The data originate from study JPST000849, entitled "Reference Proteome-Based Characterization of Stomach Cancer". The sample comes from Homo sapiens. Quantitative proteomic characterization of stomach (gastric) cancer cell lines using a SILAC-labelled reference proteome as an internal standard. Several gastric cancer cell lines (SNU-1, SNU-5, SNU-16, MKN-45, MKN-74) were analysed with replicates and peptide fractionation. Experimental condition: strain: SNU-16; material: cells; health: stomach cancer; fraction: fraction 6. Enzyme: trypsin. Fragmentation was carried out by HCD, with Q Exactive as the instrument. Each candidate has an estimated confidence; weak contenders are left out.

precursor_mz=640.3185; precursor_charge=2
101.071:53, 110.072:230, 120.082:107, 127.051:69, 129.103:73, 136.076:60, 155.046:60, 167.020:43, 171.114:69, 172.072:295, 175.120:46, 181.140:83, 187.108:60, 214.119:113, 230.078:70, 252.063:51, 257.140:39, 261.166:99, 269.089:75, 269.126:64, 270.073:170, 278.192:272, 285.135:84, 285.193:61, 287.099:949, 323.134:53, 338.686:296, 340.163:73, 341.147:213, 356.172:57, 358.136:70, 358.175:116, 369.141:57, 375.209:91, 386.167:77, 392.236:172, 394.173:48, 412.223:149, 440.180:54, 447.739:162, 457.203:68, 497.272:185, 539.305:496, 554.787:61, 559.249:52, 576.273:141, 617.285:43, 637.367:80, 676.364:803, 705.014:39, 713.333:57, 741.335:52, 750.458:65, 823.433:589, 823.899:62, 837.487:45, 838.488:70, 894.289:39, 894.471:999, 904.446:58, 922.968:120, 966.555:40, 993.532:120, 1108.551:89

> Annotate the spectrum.
  181.14 y1
  278.19 y2
  392.24 y3
  539.31 y4
  676.36 y5
  338.69 y5(2+)
  823.43 y6
  412.22 y6(2+)
  894.47 y7
  447.74 y7(2+)
  993.53 y8
  497.27 y8(2+)
  554.79 y9(2+)
  172.07 b2
  287.10 b3
  386.17 b4
  457.20 b5
  741.34 b7
  261.17 y2-NH3
  375.21 y3-NH3
  155.05 b2-NH3
  269.09 b3-H2O
  270.07 b3-NH3
  369.14 b4-NH3
  440.18 b5-NH3
  358.18 a4
  171.11 VA internal
  230.08 ND internal
  257.14 FH-CO internal
  285.14 FH internal
  356.17 AFH internal
  110.07 immonium H
  120.08 immonium F

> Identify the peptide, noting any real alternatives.
GNDVAFHFNPR[Label:13C(6)]
Posterior probability: 99%
Other possibilities: none found

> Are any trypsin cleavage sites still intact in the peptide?
The peptide contains none.

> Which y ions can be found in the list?
y1, y2, y3, y4, y5, y6, y7, y8 and y9.

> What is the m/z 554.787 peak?
The m/z 554.787 peak is y9(2+), meaning the last 9 residues (DVAFHFNPR), charge 2+.